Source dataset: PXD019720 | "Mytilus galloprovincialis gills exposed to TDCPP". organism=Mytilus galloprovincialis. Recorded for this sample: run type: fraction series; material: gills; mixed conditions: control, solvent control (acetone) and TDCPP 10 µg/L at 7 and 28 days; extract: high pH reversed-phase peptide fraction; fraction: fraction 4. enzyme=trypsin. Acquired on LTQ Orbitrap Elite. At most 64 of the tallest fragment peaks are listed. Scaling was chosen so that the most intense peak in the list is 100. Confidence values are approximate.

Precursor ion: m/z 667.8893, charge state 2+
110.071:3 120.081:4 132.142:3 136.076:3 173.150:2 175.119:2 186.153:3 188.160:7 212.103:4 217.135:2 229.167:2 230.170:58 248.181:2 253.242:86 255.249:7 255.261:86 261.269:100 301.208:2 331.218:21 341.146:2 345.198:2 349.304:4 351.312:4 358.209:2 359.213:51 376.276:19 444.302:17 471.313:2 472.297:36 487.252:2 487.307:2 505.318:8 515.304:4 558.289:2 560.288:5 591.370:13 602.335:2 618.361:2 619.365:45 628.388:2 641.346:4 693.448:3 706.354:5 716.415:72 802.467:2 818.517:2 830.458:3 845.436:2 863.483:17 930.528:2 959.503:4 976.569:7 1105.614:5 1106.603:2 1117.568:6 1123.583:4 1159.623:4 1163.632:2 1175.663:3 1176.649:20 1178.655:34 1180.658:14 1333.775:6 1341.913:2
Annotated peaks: 120.081 is imm F | 230.170 is tag ion | 331.218 is a1 | 341.146 is int(PNE) | 358.209 is int(IFP) | 359.213 is b1 | 376.276 is y1 | 444.302 is a2 | 472.297 is b2 | 487.307 is y2-H2O | 505.318 is y2 | 591.370 is a3 | 602.335 is y3-NH3 | 619.365 is b3 | 716.415 is b4 | 802.467 is a5 | 830.458 is b5 | 863.483 is y5 | 959.503 is b6 | 976.569 is y6
Sequence: (+229.16)-EIFPNEK(+229.16) [0.95]
Mods: a TMT 6/10/11-plex tag on the N-terminus and a TMT 6/10/11-plex tag on K7; Formula: C56[13C]8H101N11[15N]2O17; Theoretical neutral mass: 1333.7647 Da; Share of listed intensity explained: 46%; Bond coverage: 6 of 6; From protein: NAD(P) transhydrogenase, mitochondrial (MGAL_10B079845, A0A8B6HSX3); Location: 59-65; Precursor neutral mass: 1333.764 Da